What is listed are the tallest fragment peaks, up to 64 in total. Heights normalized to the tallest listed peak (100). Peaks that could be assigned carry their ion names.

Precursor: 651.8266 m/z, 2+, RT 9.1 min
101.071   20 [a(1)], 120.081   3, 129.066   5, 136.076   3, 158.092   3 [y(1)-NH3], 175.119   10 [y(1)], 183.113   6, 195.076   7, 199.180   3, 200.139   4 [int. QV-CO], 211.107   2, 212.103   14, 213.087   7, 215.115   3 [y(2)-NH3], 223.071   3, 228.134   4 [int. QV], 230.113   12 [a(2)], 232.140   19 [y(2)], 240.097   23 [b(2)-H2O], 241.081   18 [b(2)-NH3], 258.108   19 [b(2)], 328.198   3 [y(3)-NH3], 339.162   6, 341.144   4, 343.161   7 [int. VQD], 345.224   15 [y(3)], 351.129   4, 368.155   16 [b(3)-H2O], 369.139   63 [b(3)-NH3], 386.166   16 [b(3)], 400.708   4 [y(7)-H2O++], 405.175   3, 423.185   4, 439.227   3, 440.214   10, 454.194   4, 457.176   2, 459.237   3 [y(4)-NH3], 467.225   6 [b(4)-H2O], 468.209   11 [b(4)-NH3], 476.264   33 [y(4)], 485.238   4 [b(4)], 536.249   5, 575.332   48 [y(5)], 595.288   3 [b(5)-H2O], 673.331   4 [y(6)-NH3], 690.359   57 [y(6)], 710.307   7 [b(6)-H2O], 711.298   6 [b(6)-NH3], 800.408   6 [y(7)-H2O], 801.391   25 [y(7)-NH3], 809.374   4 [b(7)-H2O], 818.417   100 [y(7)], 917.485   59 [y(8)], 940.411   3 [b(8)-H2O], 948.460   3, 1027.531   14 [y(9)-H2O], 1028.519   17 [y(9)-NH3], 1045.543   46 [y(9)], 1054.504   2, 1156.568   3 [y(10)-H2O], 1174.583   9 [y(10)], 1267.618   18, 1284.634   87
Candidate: QEQVQDVMLGR, 99%
Chemical formula: C53H91N17O19S
Theoretical neutral mass: 1301.6398 Da
Mass error: -0.9 ppm
Order not fixed by the main ion series: none

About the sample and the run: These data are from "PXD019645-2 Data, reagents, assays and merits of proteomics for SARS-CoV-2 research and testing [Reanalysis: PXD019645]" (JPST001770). The digest was prepared with trypsin. For these measurements the instrument was Orbitrap Fusion Lumos.